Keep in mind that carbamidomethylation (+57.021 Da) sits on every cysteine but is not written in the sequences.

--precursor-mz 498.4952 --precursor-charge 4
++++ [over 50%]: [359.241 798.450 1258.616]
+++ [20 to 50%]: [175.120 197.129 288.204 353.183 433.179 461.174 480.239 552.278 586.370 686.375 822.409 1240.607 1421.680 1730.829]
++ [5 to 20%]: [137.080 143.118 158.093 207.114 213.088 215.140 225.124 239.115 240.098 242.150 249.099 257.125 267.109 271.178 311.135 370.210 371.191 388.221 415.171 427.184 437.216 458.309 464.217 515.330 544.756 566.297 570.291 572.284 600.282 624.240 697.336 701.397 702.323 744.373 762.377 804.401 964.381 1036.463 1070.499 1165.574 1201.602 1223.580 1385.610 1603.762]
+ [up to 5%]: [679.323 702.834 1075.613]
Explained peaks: 175.120 -> y1 +R, 288.204 -> y2 +L, 359.241 -> y3 +A, 458.309 -> y4 +V, 515.330 -> y5 +G, 586.370 -> y6 +A, 701.397 -> y7 +D, 798.450 -> y8 +P, 544.756 -> y10^2+ +E[+23.9581]H, 1201.602 -> y11 +I, 1258.616 -> y12 +G, 1421.680 -> y13 +Y, 371.191 -> b3 +EIQ, 570.291 -> b5 +QA, 158.093 -> y1-NH3, 271.178 -> y2-NH3, 1070.499 -> y10-H2O, 1240.607 -> y12-H2O, 702.834 -> y13-NH3^2+, 1603.762 -> y15-NH3, 1730.829 -> y16-H2O, 225.124 -> b2-H2O, 353.183 -> b3-H2O, 552.278 -> b5-H2O, 215.140 -> a2, 213.088 -> internal PD, 242.150 -> internal IQ, 257.125 -> internal QQ, 370.210 -> internal IQQ, 461.174 -> internal GIE[+23.9581]H
Assignment: EIQQAYGIEHPDAGVALR + an aluminium ion in place of three protons (+23.958 Da) (site open) [fairly high, 90%]
Observed mass: 1989.952 Da

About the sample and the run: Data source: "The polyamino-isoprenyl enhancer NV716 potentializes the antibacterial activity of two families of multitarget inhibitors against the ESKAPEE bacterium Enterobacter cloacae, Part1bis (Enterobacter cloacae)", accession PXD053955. The sample was sourced from Enterobacter cloacae. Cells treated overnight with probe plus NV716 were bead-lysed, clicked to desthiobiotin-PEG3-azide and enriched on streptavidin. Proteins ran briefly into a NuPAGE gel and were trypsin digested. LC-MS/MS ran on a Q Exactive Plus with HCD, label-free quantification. Conditions of this sample: strain: ATCC 23355; material: cell lysate; extract: streptavidin enrichment of click-labelled proteins. Proteolytic enzyme: trypsin. For these measurements the instrument was Q Exactive Plus. Multiply charged fragments may be listed at their singly charged m/z, since the data were charge-deconvoluted.